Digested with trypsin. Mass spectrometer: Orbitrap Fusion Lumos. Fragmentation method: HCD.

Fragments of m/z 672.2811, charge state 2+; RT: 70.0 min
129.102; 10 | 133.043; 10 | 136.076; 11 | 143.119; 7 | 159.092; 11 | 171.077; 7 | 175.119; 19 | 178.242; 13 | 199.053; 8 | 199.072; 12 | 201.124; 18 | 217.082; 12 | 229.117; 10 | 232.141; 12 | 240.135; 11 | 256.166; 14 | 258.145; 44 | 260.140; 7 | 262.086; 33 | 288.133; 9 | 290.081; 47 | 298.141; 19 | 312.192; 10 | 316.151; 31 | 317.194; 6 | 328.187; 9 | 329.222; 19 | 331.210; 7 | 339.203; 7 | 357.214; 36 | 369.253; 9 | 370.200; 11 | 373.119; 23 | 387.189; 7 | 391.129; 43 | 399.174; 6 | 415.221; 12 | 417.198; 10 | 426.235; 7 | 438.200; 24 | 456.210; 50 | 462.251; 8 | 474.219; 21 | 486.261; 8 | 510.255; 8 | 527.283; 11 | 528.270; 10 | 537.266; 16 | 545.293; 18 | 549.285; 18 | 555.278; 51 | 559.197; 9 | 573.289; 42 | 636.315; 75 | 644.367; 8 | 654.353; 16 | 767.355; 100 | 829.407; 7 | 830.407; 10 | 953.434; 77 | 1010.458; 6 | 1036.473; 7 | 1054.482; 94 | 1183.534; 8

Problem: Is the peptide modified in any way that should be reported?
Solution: Yes, it bears carbamidomethylation on C1.

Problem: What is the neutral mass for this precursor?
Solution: 1342.548 Da [(m/z − 1.00728) × 2].

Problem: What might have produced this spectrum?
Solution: C(cam)ETWMSSMVGR [near certain]

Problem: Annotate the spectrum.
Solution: y1+ (175.119); y2+ (232.141); y3+ (331.210); y4+ (462.251); y5+ (549.285); y6+ (636.315); y7+ (767.355); y8+ (953.434); y9+ (1054.482); y10+ (1183.534); b2+ (290.081); b3+ (391.129); y9-H2O+ (1036.473); b3-H2O+ (373.119); b4-H2O+ (559.197); a1+ (133.043); a2+ (262.086); int TW-CO (260.140); int TW (288.133); imm. W (159.092)